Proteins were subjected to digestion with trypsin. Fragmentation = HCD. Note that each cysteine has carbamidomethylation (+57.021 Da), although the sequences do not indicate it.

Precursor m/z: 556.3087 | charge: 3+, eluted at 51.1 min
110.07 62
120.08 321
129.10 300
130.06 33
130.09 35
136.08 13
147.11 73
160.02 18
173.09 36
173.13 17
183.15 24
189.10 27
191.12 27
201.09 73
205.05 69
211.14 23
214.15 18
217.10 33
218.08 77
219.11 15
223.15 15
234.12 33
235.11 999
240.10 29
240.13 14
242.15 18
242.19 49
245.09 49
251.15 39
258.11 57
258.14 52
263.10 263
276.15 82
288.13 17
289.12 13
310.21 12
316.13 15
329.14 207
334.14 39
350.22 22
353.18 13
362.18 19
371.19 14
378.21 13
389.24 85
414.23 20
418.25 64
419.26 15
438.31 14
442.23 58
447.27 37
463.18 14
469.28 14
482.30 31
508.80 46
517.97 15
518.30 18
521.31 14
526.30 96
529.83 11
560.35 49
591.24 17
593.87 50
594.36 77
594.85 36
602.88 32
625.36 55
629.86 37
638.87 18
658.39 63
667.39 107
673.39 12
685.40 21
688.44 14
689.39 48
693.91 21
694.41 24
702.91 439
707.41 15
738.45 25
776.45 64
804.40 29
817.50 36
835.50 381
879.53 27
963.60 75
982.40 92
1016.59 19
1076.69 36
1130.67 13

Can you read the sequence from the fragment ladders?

From precursor m/z 556.3087 and charge 3+, the neutral mass comes to 1665.904 Da.

Here is the y series, read from the C-terminus and starting from water plus a proton (19.018):
y1 147.11: +128.09 = K
y2 276.15: +129.04 = E
y3 389.24: +113.09 = L/I
y4 526.30: +137.06 = H
y5 625.36: +99.06 = V
y6 738.45: +113.09 = L/I
y7 835.50: +97.05 = P
y8 963.60: +128.10 = K
Delta mass, final y ion to intact peptide (MH+): 703.31 = a stretch that the mass alone does not identify

b series | from N-terminus | start H+ (1.007):
b2 263.10: +262.09 = a gap consistent with D + F, or M + M
b3 334.14: +71.04 = A
b4 463.18: +129.04 = E
b5 591.24: +128.06 = Q

The complement of y 963.60 lies 113.08 from b 591.24: L/I

Partial sequence: <262.09>AEQLKPLVHLEK. Mass does not tell L from I, so L stands for either.

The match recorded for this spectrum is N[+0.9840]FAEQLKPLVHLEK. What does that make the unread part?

262.09 = N[+0.9840]F (calculated 262.095)
Peptide mass: 1665.909 Da (calculated).

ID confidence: 99%
Annotated peaks:
H immonium: 110.07
F immonium: 120.08
y1-18: 129.10
y1-17: 130.09
y1: 147.11
AE-28 internal: 173.09
PL-28 internal: 183.15
FA-28 internal: 191.12
AE internal: 201.09
PL internal: 211.14
QL-28 internal: 214.15
FA internal: 219.11
HL-28 internal: 223.15
a2: 235.11
EQ-18 internal: 240.10
QL internal: 242.15
LK internal: 242.19
b2-18: 245.09
HL internal: 251.15
EQ internal: 258.11
y2-18: 258.14
b2: 263.10
y2: 276.15
PLV internal: 310.21
b3-18: 316.13
AEQ internal: 329.14
b3: 334.14
LVH internal: 350.22
EQL-18 internal: 353.18
EQL internal: 371.19
y3: 389.24
y7^2+: 418.25
KPLV internal: 438.31
AEQL internal: 442.23
PLVH internal: 447.27
b4: 463.18
y8^2+: 482.30
y13^3+: 517.97
y13^3+ M+1: 518.30
y4: 526.30
PLVHL internal: 560.35
b5: 591.24
y10-18^2+: 593.87
y10-17^2+: 594.36
y10^2+: 602.88
y5: 625.36
y11-18^2+: 658.39
y11^2+: 667.39
PLVHLE internal: 689.39
y12-18^2+: 693.91
y12-18^2+ M+1: 694.41
y12^2+: 702.91
y6: 738.45
y13^2+: 776.45
y7-18: 817.50
y7: 835.50
y8: 963.60